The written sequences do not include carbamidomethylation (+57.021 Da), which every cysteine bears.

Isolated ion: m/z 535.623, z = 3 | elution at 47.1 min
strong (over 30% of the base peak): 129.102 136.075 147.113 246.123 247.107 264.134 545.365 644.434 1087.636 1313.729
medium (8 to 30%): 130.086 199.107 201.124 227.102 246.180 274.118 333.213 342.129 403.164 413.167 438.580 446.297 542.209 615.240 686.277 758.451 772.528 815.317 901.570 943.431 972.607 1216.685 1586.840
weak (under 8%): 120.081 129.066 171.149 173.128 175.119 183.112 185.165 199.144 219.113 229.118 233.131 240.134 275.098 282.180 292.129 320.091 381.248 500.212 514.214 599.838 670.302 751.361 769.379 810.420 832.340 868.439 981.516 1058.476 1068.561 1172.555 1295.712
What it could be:
- QYPEDAEKVVLSVK [0.99]
Calculated monoisotopic mass: 1603.8457 Da | Backbone bonds with an ion: 12 of 13 | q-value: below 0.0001 | Precursor neutral mass: 1603.847 Da | Stretches of unproven order: Q1-Y2
Fragment matches:
ion	m/z
y1-H2O	129.10
y1-NH3	130.09
Y immonium	136.08
y1	147.11
VV-CO internal	171.15
LS-CO internal	173.13
LS-H2O internal	183.11
PE-CO internal	199.11
VV internal	199.14
LS internal	201.12
PE internal	227.10
y2	246.18
a2	264.13
b2-H2O	274.12
b2	292.13
y3	333.21
PED internal	342.13
PEDA internal	413.17
y12+++	438.58
y4	446.30
b4-H2O	500.21
PEDAE internal	542.21
y5	545.37
y11-H2O++	599.84
b5-H2O	615.24
y6	644.43
PEDAEK internal	670.30
b6-H2O	686.28
y7	772.53
b7-H2O	815.32
y8	901.57
y9	972.61
y10	1087.64
y11	1216.69
y12-H2O	1295.71
y12	1313.73

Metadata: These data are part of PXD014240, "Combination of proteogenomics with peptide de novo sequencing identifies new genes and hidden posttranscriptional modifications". Species of origin: Sordaria macrospora. Recorded for this sample: strain: R19027 (wild type); genotype: wild type; genome: PRJNA391581; material: mycelium; time: 7 days; medium: BMM liquid medium; method: trypsin digestion, pH 8. Protease: trypsin.